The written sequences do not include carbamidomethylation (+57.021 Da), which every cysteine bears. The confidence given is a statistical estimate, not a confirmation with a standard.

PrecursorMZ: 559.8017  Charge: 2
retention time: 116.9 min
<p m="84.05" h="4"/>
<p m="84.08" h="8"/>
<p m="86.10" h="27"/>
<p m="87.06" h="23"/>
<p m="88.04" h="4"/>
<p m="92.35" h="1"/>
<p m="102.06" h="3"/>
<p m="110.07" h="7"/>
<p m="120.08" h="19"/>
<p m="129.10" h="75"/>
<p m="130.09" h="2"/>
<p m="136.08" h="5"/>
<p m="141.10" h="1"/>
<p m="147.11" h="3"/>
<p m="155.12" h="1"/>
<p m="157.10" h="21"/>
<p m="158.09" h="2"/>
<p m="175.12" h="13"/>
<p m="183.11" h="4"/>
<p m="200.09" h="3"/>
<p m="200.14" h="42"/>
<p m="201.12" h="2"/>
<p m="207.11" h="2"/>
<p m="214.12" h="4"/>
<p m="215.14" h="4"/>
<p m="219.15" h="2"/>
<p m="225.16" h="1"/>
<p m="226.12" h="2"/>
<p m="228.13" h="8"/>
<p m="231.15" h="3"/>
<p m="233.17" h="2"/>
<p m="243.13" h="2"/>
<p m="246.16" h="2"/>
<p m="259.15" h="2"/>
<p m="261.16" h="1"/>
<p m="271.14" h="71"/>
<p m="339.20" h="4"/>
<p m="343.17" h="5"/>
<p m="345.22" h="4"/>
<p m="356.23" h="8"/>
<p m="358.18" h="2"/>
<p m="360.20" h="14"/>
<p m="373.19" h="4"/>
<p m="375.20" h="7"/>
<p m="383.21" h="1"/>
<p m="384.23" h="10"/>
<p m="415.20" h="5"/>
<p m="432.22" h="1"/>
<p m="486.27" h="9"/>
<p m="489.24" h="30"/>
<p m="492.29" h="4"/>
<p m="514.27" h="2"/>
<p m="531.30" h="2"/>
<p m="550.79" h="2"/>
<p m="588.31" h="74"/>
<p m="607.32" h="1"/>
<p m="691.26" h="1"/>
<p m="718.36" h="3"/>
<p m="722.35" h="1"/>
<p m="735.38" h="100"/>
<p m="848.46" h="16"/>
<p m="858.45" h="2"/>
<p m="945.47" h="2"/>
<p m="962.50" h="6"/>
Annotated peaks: 175.12 (y1 +R); 246.16 (y2 +A); 360.20 (y3 +N); 489.24 (y4 +E); 588.31 (y5 +V); 735.38 (y6 +F); 848.46 (y7 +L); 157.10 (b2 +GV); 271.14 (b3 +N); 384.23 (b4 +L); 531.30 (b5 +F); 158.09 (y1-NH3); 343.17 (y3-NH3); 945.47 (y8-NH3); 514.27 (b5-NH3); 129.10 (a2); 356.23 (a4); 550.79 (p-H2O++); 200.14 (int NL-CO); 214.12 (int VN); 228.13 (int NL); 233.17 (int LF-CO); 261.16 (int LF); 375.20 (int NLF); 84.05 (immonium E-H2O); 86.10 (immonium L/I); 87.06 (immonium N); 102.06 (immonium E); 120.08 (immonium F)
Sequence: GVNLFVENAR
Assignment confidence: 99%
Modified residues: none
Calculated monoisotopic mass: 1117.5880 Da
Mass error: +0.8 ppm
Intensity explained: 84%
Measured neutral mass: 1117.589 Da
Order taken from the database: G1-V2

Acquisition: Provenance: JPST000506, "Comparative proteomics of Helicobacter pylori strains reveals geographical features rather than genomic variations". Recorded for this sample: organism: Helicobacter pylori. Protein digestion was performed with trypsin.